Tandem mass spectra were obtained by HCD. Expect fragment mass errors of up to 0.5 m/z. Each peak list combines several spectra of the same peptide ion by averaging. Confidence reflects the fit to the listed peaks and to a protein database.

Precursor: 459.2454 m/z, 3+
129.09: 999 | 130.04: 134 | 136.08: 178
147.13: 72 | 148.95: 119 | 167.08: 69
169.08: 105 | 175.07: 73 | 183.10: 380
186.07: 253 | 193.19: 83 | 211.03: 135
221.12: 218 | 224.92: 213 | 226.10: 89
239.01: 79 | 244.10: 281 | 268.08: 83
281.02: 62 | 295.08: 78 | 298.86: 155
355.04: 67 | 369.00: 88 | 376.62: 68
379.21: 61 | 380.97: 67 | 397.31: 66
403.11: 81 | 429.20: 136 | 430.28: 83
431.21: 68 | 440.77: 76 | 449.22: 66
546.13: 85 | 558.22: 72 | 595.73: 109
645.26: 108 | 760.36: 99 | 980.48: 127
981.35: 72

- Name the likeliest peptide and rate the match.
  #1 GKPLGYDSEGKPK (confidence 0.99)

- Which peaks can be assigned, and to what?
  {"y1-H2O": 129.09, "y2": 244.10, "b2": 186.07, "immonium Y": 136.08, "y4": 429.20, "y9": 980.48, "y11(2+)": 595.73, "y6": 645.26, "b2-NH3": 169.08, "y7": 760.36, "y1": 147.13, "y9+i": 981.35, "y7(2+)": 380.97, "b4-NH3": 379.21}

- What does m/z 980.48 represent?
  m/z 980.48, ion y9, the last 9 residues (GYDSEGKPK), charge 1+.

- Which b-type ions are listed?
  b2.

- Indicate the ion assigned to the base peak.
  m/z 129.09 corresponds to y1-H2O, i.e. the last residue (K), charge 1+ after loss of water.

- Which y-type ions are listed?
  y1, y2, y4, y6, y7, y9 and y11.